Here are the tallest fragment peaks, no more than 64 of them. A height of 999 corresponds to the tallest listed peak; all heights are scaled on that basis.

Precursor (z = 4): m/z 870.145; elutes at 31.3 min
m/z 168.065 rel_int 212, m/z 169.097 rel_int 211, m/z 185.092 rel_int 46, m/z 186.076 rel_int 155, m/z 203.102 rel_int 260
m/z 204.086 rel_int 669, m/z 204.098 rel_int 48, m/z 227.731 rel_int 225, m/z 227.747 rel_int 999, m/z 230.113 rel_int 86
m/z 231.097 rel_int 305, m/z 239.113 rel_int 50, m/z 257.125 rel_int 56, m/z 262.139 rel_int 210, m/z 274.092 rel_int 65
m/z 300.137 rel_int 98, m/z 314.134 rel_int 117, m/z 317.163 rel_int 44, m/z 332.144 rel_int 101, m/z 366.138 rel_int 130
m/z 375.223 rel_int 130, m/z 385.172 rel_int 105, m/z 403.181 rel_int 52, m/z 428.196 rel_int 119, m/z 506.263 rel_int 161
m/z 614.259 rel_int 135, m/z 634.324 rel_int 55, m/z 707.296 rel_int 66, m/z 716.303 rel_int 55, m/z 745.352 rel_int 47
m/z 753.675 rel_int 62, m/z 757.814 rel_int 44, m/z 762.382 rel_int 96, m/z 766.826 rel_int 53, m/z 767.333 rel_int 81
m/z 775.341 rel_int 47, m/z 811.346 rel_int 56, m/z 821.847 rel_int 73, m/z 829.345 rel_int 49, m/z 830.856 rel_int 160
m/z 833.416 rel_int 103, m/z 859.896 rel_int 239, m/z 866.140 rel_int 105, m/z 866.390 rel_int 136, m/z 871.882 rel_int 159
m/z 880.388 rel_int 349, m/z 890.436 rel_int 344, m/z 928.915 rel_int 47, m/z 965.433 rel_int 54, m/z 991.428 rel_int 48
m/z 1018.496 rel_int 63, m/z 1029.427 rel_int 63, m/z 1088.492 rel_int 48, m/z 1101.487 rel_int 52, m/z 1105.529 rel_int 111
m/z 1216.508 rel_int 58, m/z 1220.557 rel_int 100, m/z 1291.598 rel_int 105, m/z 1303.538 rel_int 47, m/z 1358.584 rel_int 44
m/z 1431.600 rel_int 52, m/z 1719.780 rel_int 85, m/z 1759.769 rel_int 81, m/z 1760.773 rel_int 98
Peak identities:
| m/z | ion |
|---|---|
| 262.139 | y2 |
| 375.223 | y3 |
| 506.263 | y4 |
| 634.324 | y5 |
| 762.382 | y6 |
| 833.416 | y7 |
| 890.436 | y8 |
| 1018.496 | y9 |
| 1105.529 | y10 |
| 1220.557 | y11 |
| 1291.598 | y12 |
| 859.896 | y16++ |
| 231.097 | b2 |
| 332.144 | b3 |
| 403.181 | b4 |
| 1101.487 | b10 |
| 1216.508 | b11 |
| 1303.538 | b12 |
| 1431.600 | b13 |
| 716.303 | b13++ |
| 766.826 | b14++ |
| 830.856 | b15++ |
| 1759.769 | b16 |
| 880.388 | b16++ |
| 928.915 | b17++ |
| 1358.584 | b26++ |
| 745.352 | y6-NH3 |
| 1088.492 | y10-NH3 |
| 767.333 | y14-NH3++ |
| 314.134 | b3-H2O |
| 385.172 | b4-H2O |
| 707.296 | b13-H2O++ |
| 757.814 | b14-H2O++ |
| 821.847 | b15-H2O++ |
| 871.882 | b16-NH3++ |
| 203.102 | a2 |
| 169.097 | internal AP |
| 230.113 | internal QT |
| 239.113 | internal TH |
| 257.125 | internal QQ |
| 300.137 | internal PAM |
| 428.196 | internal PAMQ |
| 614.259 | internal PAMQAD |
| 1760.773 | b16 isotope |
Ranking: {"TETAPETHAYDSQTQVPAMQADSQGAQQMLDK": "confident"}
Modifications: none
Formula: C143H225N41O56S2
Monoisotopic mass: 3476.5460 Da
Backbone bonds with an ion: 22 of 31
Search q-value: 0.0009
Stretches of unproven order: T1-E2, P5-Y10, A18-Q20, D31-K32

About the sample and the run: For digestion, trypsin was used. Peptide fragmentation: HCD.